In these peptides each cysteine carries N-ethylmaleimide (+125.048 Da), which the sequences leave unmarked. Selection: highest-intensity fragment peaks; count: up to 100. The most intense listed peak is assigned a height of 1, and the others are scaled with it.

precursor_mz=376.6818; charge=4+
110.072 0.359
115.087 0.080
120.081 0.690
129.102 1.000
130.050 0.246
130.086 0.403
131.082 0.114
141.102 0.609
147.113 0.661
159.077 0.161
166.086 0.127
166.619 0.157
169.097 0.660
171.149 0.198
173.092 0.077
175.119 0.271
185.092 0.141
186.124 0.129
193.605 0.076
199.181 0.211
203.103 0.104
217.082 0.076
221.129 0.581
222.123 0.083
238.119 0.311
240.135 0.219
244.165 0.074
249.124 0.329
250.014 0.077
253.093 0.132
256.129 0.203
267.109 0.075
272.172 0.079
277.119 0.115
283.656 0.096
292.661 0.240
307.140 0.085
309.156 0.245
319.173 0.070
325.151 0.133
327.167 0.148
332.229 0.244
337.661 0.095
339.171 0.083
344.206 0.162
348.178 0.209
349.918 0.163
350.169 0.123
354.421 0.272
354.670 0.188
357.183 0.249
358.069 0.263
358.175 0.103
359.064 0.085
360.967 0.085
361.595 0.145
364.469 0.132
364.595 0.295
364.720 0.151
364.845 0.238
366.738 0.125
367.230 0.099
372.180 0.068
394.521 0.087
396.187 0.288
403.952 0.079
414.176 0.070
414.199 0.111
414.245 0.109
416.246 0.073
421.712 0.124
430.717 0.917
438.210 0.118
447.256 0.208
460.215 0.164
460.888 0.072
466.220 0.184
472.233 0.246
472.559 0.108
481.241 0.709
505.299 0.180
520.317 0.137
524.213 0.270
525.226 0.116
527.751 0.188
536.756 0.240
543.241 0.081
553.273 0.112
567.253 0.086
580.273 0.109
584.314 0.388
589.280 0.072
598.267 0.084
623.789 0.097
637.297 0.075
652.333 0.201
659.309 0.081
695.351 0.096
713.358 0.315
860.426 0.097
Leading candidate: APASSETFEHDGKK (99%)
Mods: none
Formula: C64H98N18O24
Calculated mass: 1502.7001 Da
Mass error: -1.4 ppm
Bonds covered: 11 of 13
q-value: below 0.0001
Order not shown by the fragments: A1-P2, G12-K13
Annotated peaks: imm(H) at 110.072 | imm(F) at 120.081 | y1-H2O at 129.102 | y1-NH3 at 130.086 | int AS-CO at 131.082 | a2 at 141.102 | y1 at 147.113 | int AS at 159.077 | y3^2+ at 166.619 | b2 at 169.097 | int GK at 186.124 | int SE at 217.082 | int TF-CO at 221.129 | b3-H2O at 222.123 | int PAS-H2O at 238.119 | b3 at 240.135 | int TF at 249.124 | int HD at 253.093 | int PAS at 256.129 | int EH at 267.109 | int FE at 277.119 | y5-H2O^2+ at 283.656 | y5^2+ at 292.661 | b4-H2O at 309.156 | b4 at 327.167 | y3 at 332.229 | y6-H2O^2+ at 348.178 | y6^2+ at 357.183 | prec-H2O^4+ at 372.180 | b5-H2O at 396.187 | int FEH at 414.176 | b5 at 414.199 | y7-H2O^2+ at 421.712 | y7^2+ at 430.717 | int HDGK at 438.210 | y4 at 447.256 | y8-H2O^2+ at 472.233 | y8^2+ at 481.241 | b6-H2O at 525.226 | y9-H2O^2+ at 536.756 | b6 at 543.241 | y10-H2O^2+ at 580.273 | y5 at 584.314 | y10^2+ at 589.280 | y11-H2O^2+ at 623.789 | y12-H2O^2+ at 659.309 | y6-H2O at 695.351 | y6 at 713.358 | y7 at 860.426

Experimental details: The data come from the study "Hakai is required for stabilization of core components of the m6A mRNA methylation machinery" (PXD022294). In terms of species, the sample is from Drosophila melanogaster. Recorded for this sample: strain: S2R+; material: cells; genotype: control knockdown (lacZ dsRNA). The proteins were cleaved with trypsin. Setup: Q Exactive Plus, HCD.